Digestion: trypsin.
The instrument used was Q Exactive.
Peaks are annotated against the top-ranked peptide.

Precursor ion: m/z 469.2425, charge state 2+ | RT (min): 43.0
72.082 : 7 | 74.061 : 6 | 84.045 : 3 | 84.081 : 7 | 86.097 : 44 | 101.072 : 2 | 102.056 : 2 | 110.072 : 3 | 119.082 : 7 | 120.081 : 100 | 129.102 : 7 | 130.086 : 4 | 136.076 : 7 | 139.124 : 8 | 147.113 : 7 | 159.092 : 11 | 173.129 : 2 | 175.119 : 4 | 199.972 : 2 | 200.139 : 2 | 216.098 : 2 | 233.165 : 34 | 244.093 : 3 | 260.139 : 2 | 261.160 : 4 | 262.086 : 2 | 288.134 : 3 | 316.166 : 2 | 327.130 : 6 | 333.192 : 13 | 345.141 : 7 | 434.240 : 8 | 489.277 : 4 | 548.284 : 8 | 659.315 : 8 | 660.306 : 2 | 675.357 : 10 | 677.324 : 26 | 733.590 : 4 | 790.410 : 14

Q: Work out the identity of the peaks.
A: 147.11 (y1 +K) | 333.19 (y2 +W) | 434.24 (y3 +T) | 548.28 (y4 +N) | 677.32 (y5 +E) | 790.41 (y6 +L) | 261.16 (b2 +FL) | 129.10 (y1-H2O) | 130.09 (y1-NH3) | 316.17 (y2-NH3) | 659.32 (y5-H2O) | 233.17 (a2) | 216.10 (internal-NT) | 244.09 (internal-EN) | 260.14 (internal-TW-CO) | 288.13 (internal-TW) | 327.13 (internal-ENT-H2O) | 345.14 (internal-ENT) | 74.06 (imm T) | 84.05 (imm E-H2O) | 84.08 (imm K-NH3) | 86.10 (imm L/I) | 102.06 (imm E) | 120.08 (imm F) | 159.09 (imm W)

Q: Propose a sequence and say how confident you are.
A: FLENTWK
Estimated probability: 99%

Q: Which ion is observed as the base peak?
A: The signal at m/z 120.081 corresponds to imm F, namely the immonium ion of phenylalanine.

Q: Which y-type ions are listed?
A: y1, y2, y3, y4, y5 and y6.

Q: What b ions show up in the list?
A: b2.